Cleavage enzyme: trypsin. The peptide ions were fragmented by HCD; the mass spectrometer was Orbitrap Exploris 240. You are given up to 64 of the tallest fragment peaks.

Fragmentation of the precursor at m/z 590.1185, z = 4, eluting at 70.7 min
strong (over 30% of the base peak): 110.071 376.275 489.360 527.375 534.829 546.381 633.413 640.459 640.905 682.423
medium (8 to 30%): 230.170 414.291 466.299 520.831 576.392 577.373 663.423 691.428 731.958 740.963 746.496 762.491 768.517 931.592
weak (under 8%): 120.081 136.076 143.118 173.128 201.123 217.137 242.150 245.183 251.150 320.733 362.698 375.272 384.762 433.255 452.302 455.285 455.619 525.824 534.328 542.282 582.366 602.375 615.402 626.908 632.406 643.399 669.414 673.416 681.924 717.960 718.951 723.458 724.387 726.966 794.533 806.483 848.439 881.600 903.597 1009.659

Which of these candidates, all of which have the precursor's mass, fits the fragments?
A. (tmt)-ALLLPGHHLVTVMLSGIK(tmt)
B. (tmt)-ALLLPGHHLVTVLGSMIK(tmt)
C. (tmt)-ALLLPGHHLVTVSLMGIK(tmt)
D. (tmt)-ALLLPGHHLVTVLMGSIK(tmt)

Choice A ((tmt)-ALLLPGHHLVTVMLSGIK(tmt)).

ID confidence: high
Peak labels: {"376.275": "y1", "489.360": "y2", "245.183": "y2++", "546.381": "y3", "633.413": "y4", "746.496": "y5", "414.291": "b2", "527.375": "b3", "640.459": "b4", "794.533": "b6", "931.592": "b7", "466.299": "b7++", "534.829": "b8++", "640.905": "b10++", "691.428": "b11++", "740.963": "b12++", "806.483": "b13++", "615.402": "y4-H2O", "525.824": "b8-H2O++", "582.366": "b9-H2O++", "682.423": "b11-H2O++", "731.958": "b12-H2O++", "903.597": "a7", "173.128": "internal-VT-CO", "201.123": "internal-VT", "251.150": "internal-HL", "542.282": "internal-PGHHL", "110.071": "imm. H", "230.170": "intact tag"}
Probable co-eluting peptide: (tmt)-LALIQLQVSSIK(tmt) (3+), giving y3 576.392, y4 663.423, y5 762.491, b5 768.517, b6 881.600, b7 1009.659